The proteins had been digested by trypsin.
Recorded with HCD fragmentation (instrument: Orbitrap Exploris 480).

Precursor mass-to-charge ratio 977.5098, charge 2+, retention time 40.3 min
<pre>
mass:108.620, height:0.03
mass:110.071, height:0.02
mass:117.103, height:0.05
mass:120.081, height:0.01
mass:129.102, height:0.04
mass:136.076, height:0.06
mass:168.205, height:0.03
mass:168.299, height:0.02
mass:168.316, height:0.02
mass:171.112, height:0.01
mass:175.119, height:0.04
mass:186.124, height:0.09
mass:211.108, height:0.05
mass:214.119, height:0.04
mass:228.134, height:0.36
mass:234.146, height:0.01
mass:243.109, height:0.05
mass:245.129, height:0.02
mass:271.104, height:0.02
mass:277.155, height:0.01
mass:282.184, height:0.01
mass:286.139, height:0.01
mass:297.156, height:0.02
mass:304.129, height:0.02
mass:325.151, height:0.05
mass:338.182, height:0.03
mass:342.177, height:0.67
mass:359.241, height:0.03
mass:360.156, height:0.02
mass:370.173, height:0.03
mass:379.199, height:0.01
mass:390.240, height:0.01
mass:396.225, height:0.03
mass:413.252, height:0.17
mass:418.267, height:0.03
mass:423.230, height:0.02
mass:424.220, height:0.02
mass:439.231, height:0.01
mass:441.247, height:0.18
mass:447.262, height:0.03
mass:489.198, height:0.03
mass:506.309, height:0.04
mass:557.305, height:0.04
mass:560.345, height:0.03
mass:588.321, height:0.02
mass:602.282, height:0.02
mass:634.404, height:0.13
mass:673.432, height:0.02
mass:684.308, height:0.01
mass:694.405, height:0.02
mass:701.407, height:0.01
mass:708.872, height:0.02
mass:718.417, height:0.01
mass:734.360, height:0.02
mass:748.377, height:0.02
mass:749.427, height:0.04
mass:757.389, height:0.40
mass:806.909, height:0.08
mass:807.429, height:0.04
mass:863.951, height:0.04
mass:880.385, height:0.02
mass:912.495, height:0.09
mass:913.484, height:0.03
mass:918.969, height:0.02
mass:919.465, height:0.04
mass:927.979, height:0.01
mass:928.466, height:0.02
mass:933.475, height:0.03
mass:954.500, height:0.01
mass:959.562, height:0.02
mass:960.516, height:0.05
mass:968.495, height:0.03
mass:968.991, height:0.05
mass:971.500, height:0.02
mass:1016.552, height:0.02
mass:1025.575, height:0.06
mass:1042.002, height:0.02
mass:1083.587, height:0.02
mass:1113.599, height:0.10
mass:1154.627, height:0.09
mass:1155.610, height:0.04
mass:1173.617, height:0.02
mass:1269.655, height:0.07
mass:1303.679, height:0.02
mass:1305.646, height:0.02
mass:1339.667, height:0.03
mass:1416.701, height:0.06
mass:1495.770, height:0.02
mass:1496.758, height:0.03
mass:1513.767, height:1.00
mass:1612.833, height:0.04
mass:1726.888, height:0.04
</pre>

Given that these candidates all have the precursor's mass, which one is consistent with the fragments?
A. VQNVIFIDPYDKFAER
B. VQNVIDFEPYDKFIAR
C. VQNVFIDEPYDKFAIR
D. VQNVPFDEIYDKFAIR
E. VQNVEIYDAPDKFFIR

Candidate D, VQNVPFDEIYDKFAIR.

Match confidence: secure, 99%
Peaks accounted for: 1513.767 = y(12), 342.177 = b(3), 757.389 = y(12)++, 228.134 = b(2), 441.247 = b(4), 413.252 = a(4), 634.404 = y(5), 1154.627 = y(9), 186.124 = NV-CO internal, 912.495 = y(7), 806.909 = y(13)++, 1269.655 = y(10), 1416.701 = y(11), 136.076 = Y immonium, 1025.575 = y(8), 211.108 = b(2)-NH3, 243.109 = QN internal, 325.151 = b(3)-NH3, 968.991 = parent-NH3++, 175.119 = y(1), 863.951 = y(14)++, 1726.888 = y(14), 214.119 = NV internal, 919.465 = y(15)-NH3++, 749.427 = y(6), 1612.833 = y(13), 506.309 = y(4), 1496.758 = y(12)-NH3, 968.495 = parent-H2O++, 489.198 = PFDE internal, 359.241 = y(3), 748.377 = y(12)-H2O++, 1495.770 = y(12)-H2O, 360.156 = PFD internal, 602.282 = PFDEI internal, 708.872 = y(11)++, 918.969 = y(15)-H2O++, 424.220 = b(4)-NH3, 245.129 = PF internal, 423.230 = b(4)-H2O, 120.081 = F immonium, 927.979 = y(15)++, 439.231 = QNVP internal, 277.155 = IY internal
Probable second peptide in the scan: YNNHGNWISGISFIDNHLVGSQDNLPSDILNNKGR [z=4] - 588.321 = y(5), 701.407 = y(6), 1016.552 = y(9), 1113.599 = y(10)